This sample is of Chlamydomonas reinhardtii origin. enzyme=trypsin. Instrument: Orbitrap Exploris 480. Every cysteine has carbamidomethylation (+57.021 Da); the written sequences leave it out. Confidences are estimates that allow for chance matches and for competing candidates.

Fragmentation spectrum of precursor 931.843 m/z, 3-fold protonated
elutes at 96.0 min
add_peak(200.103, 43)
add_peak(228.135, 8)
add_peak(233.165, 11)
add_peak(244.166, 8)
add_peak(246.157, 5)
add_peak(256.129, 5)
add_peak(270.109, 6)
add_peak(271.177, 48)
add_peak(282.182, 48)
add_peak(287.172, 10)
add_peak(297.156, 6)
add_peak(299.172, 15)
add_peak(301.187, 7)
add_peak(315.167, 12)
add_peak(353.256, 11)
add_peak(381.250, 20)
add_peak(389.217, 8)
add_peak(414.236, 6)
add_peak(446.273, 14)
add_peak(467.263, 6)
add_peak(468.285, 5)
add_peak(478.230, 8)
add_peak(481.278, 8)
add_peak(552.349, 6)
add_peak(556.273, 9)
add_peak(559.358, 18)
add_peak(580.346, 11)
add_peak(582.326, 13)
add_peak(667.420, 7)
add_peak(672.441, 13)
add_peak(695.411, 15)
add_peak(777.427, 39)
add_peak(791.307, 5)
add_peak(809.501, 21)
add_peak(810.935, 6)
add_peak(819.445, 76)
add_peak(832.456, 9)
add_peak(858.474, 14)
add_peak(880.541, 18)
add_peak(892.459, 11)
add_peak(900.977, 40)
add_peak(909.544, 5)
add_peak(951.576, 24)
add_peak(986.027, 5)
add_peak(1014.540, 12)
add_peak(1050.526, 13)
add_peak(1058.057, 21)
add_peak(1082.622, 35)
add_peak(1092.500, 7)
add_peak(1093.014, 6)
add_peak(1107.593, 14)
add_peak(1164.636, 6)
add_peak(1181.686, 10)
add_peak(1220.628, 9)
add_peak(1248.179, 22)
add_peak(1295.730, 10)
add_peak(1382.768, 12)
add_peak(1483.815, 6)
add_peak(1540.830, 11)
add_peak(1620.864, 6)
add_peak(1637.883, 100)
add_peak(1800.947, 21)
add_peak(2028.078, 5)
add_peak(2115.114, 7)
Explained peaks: 246.157 = y2, 446.273 = y4, 559.358 = y5, 672.441 = y6, 809.501 = y7, 880.541 = y8, 951.576 = y9, 1082.622 = y10, 1181.686 = y11, 1295.730 = y12, 1382.768 = y13, 1483.815 = y14, 1540.830 = y15, 1637.883 = y16, 819.445 = y16++, 1800.947 = y17, 900.977 = y17++, 986.027 = y19++, 2028.078 = y20, 1014.540 = y20++, 2115.114 = y21, 1058.057 = y21++, 1107.593 = y22++, 1248.179 = y25++, 200.103 = b3, 299.172 = b4, 467.263 = b6, 580.346 = b7, 271.177 = y5-H2O++, 1620.864 = y16-NH3, 810.935 = y16-NH3++, 892.459 = y17-NH3++, 552.349 = a7, 228.135 = internal-AGV, 256.129 = internal-PGT, 282.182 = internal-PAI, 315.167 = internal-SGGI, 381.250 = internal-VPAI, 468.285 = internal-PAIVS, 556.273 = internal-PGTSNV
Candidates:
#1 AAGVPAIVSGGIYPGTSNVMAAHIISIAR - very high
Mods: none
Formula: C124H205N35O36S
Explained intensity: 77%
Cleavages seen: 22 of 28
From protein: Saccharopine dehydrogenase NADP binding domain-containing protein (CHLRE_16g666050v5, A8JF72)
Position in protein: 168-196